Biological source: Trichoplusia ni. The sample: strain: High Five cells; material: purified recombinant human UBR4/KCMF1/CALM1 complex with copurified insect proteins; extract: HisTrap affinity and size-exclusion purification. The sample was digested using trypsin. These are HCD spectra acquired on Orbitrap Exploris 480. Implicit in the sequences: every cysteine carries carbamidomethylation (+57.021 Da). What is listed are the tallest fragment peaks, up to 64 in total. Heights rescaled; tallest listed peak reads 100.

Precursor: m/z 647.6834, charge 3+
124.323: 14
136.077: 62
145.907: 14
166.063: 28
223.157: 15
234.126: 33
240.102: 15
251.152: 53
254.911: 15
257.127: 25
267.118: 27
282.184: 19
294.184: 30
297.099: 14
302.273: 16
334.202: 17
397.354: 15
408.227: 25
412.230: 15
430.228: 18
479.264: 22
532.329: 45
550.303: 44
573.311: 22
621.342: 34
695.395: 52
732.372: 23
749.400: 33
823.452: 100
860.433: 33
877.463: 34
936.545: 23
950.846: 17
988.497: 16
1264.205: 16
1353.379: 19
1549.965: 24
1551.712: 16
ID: IHPLAYQIQQQAAANFK
Est. probability: 99%
Not ruled out: none in contention
Mods: none | Chemical formula: C89H137N25O24 | Matched intensity: 70% | Bond coverage: 12 of 16 | Taxon: Trichoplusia ni
Annotation:
m/z 294.18: y_2 +FK
m/z 408.23: y_3 +N
m/z 479.26: y_4 +A
m/z 550.30: y_5 +A
m/z 621.34: y_6 +A
m/z 749.40: y_7 +Q
m/z 877.46: y_8 +Q
m/z 251.15: b_2 +IH
m/z 532.33: b_5 +PLA
m/z 695.40: b_6 +Y
m/z 823.45: b_7 +Q
m/z 412.23: b_7++
m/z 936.55: b_8 +I
m/z 732.37: y_7-NH3
m/z 860.43: y_8-NH3
m/z 988.50: y_9-NH3
m/z 223.16: a_2
m/z 257.13: internal QQ
m/z 282.18: internal PLA
m/z 573.31: internal PLAYQ
m/z 136.08: imm Y